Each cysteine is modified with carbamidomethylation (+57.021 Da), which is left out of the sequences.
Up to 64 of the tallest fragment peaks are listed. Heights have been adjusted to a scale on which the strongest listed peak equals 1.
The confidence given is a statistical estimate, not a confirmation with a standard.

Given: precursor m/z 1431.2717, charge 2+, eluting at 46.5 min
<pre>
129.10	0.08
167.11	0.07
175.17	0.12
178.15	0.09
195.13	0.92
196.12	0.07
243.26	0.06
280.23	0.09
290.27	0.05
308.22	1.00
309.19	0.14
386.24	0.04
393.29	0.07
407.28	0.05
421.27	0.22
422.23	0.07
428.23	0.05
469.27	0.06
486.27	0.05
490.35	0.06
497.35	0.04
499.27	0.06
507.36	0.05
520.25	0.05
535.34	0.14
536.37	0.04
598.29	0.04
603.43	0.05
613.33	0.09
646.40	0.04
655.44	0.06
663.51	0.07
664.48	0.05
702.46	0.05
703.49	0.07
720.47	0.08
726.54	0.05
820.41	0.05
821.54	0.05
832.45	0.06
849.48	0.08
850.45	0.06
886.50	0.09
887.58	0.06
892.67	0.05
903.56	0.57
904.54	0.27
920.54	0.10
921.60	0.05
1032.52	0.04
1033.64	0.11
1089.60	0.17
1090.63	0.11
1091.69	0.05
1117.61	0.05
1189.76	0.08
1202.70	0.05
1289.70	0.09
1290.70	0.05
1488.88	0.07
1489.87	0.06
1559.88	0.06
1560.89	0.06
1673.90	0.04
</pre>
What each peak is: 175.17: y1, 407.28: y3, 520.25: y4, 903.56: y8, 1032.52: y9, 1089.60: y10, 1202.70: y11, 1289.70: y12, 1488.88: y14, 1559.88: y15, 195.13: b2, 308.22: b3, 421.27: b4, 535.34: b5, 663.51: b6, 720.47: b7, 849.48: b8, 920.54: b9, 1033.64: b10, 1090.63: b11, 1189.76: b12, 178.15: b2-NH3, 290.27: b3-H2O, 646.40: b6-NH3, 702.46: b7-H2O, 703.49: b7-NH3, 832.45: b8-NH3, 167.11: a2, 280.23: a3, 393.29: a4, 507.36: a5, 821.54: a8, 892.67: a9, 886.50: y8-NH3 or y17++, 422.23: b4 isotope, 536.37: b5 isotope, 850.45: b8 isotope, 904.54: y8 isotope, 921.60: b9 isotope, 1091.69: b11 isotope, 1290.70: y12 isotope, 1489.87: y14 isotope, 1560.89: y15 isotope
Best candidate: GHIINKGEAIGVIAAQSIGEPGTQLTMR (0.99)
Mods: none
Calculated monoisotopic mass: 2860.5229 Da
Mass error: +2.1 ppm
Explained intensity: 82%
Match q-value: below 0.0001
Precursor neutral mass: 2860.529 Da

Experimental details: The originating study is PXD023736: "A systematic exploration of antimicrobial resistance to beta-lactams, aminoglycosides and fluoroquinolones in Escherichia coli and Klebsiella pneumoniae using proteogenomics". Sample from Escherichia coli. Conditions of this sample: material: cell pellet; medium: Mueller-Hinton II broth; time: overnight culture. Digestion enzyme: trypsin. MS/MS on Orbitrap Fusion Lumos, fragmentation by HCD. Fragment m/z values are accurate only to about 0.5.